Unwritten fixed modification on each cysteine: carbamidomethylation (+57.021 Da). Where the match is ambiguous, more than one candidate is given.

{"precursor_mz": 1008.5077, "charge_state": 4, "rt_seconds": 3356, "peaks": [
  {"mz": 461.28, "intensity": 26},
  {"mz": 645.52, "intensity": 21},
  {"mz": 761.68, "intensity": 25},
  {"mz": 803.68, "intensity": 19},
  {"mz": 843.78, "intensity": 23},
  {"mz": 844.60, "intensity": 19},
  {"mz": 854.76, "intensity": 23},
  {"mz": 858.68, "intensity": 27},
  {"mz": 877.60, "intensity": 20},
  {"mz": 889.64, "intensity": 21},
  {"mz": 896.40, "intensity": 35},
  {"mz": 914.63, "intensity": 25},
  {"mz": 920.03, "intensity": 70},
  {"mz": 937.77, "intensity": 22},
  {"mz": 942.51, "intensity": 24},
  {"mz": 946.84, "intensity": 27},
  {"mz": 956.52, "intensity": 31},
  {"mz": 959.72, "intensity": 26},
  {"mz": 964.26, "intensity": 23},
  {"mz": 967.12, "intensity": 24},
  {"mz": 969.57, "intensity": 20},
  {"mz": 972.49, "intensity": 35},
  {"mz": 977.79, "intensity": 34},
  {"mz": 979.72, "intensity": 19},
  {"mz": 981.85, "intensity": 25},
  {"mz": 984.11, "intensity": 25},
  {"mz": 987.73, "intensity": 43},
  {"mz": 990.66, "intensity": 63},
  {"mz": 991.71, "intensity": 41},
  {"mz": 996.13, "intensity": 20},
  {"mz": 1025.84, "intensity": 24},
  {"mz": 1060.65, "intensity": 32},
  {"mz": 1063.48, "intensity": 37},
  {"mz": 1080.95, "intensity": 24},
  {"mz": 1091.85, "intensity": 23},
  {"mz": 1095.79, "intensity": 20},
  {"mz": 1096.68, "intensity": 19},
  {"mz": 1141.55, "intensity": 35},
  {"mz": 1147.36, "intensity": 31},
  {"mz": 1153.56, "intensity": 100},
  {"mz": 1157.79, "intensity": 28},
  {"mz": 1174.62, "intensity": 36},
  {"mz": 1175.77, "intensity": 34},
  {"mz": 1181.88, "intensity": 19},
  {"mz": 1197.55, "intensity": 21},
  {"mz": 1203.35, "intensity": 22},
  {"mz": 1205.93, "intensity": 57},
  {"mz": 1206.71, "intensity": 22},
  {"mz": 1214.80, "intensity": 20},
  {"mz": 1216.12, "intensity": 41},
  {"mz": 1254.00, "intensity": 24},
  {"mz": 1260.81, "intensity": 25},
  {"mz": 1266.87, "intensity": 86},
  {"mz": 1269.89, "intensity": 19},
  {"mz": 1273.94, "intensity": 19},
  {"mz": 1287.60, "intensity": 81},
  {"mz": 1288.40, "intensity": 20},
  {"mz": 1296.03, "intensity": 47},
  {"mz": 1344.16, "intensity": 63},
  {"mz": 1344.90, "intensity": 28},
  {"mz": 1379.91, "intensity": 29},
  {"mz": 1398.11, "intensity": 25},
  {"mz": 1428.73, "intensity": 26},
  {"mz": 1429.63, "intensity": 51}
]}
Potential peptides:
1. VIGVGGGGNNAVNR(+0.98)M(+15.99)IENEVQGVEYIAVNTDAQALNLSK (prob. 0.35)
2. VIGVGGGGNNAVNRM(+15.99)IEN(+0.98)EVQGVEYIAVNTDAQALNLSK (prob. 0.15)
3. VIGVGGGGNNAVN(+0.98)RM(+15.99)IENEVQGVEYIAVNTDAQALNLSK (prob. 0.15)
4. VIGVGGGGNNAVNRM(+15.99)IENEVQ(+0.98)GVEYIAVNTDAQALNLSK (prob. 0.15)
Localization is not certain.
Ions assigned under the best match:
  461.28 y4+
  645.52 y6+
  896.40 b11+
  942.51 y9-NH3+
  959.72 y9+
  1060.65 y10+
  1063.48 b21++
  1141.55 b23++
  1174.62 y11+
  1205.93 b24++
  1266.87 b14+
  1273.94 y12+ or y37+++
  1287.60 b25++
  1344.16 b26++
  1344.90 y13+
  1379.91 b27++
  1429.63 b28++

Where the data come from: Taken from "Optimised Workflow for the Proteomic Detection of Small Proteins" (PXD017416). The sample under study is from Bacillus subtilis subsp. subtilis str. 168. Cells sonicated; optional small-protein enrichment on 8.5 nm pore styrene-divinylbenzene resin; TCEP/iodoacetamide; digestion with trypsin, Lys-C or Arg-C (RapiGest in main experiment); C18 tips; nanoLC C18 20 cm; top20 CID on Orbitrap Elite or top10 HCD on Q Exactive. Conditions of this sample: strain: 168 trp+; material: cells (intracellular proteins); extract: Lys-C digest; method: LTQ Orbitrap Elite, CID. Proteins were cut into peptides with trypsin. Which fragmentation method? CID. The fragment scans are low resolution (about ±0.5 m/z).